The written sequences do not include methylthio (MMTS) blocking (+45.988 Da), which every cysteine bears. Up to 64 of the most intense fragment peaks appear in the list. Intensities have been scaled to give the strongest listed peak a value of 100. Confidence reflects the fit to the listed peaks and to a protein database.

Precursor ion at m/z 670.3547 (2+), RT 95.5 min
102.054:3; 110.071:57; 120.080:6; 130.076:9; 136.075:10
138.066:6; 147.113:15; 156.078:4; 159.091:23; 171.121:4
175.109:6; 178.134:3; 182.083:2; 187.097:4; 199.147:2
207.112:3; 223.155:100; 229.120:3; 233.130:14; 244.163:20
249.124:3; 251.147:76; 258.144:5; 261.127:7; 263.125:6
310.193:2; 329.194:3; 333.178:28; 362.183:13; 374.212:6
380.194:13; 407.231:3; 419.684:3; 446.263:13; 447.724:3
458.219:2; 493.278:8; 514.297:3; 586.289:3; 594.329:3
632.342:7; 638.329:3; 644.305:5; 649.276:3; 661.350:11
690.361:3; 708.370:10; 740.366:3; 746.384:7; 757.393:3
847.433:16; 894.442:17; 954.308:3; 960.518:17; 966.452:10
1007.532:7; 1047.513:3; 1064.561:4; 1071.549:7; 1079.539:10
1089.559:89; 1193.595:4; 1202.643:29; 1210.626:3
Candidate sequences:
  HIEITNWLGEK [99%]
Mods: none; Chemical formula: C61H94N16O18; Calculated monoisotopic mass: 1338.6932 Da; Error: +1.2 ppm; Matched intensity: 76%; Bonds covered: 10 of 10; From protein: Phosphoenolpyruvate carboxykinase [GTP] (HPBE_LOCUS11043, A0A3P7ZT38); Protein positions: 265-275; Measured neutral mass: 1338.695 Da
Labelled peaks:
102.05  imm(E)
110.07  imm(H)
147.11  y1
159.09  imm(W)
223.16  a2
251.15  b2
258.14  y2-H2O
333.18  y3
362.18  b3-H2O
380.19  b3
446.26  y4
447.72  b7(2+)
493.28  b4
594.33  b5
632.34  y5
661.35  precursor-H2O(2+)
690.36  b6-H2O
708.37  b6
746.38  y6
847.43  y7
894.44  b7
960.52  y8
1007.53  b8
1064.56  b9
1071.55  y9-H2O
1089.56  y9
1193.60  b10
1202.64  y10

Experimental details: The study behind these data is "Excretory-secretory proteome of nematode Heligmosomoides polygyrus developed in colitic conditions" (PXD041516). Organism(s): Heligmosomoides polygyrus bakeri. Sample details: material: excretory-secretory products; time: L4 stage (6 days post infection). Proteins were digested with trypsin. The instrument used was LTQ Orbitrap Elite.